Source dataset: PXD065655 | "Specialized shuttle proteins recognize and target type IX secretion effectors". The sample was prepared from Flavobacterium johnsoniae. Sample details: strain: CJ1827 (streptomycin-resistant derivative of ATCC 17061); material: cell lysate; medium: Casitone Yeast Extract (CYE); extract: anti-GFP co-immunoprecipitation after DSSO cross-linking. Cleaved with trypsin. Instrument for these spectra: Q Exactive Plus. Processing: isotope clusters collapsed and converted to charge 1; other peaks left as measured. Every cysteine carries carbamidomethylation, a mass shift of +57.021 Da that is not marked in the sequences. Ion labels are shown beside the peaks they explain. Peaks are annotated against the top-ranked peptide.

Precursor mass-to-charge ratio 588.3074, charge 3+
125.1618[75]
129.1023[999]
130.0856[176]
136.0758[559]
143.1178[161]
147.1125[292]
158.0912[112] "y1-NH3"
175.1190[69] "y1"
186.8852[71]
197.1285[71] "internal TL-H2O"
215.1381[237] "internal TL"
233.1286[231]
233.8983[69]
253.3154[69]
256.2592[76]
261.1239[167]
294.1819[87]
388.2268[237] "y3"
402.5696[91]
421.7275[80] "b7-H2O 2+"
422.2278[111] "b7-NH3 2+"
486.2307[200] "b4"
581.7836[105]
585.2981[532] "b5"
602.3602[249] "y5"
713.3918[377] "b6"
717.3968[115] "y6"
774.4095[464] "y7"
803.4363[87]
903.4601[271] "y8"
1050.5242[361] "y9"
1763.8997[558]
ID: (fo)-TRAEVKFEGDTLVNR (85%)
Elemental formula: C75H123N23O26 | Precursor error: -0.3 ppm | Bonds covered: 9 of 14 | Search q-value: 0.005 | Order not shown by the fragments: T1-E4, T11-L12, V13-N14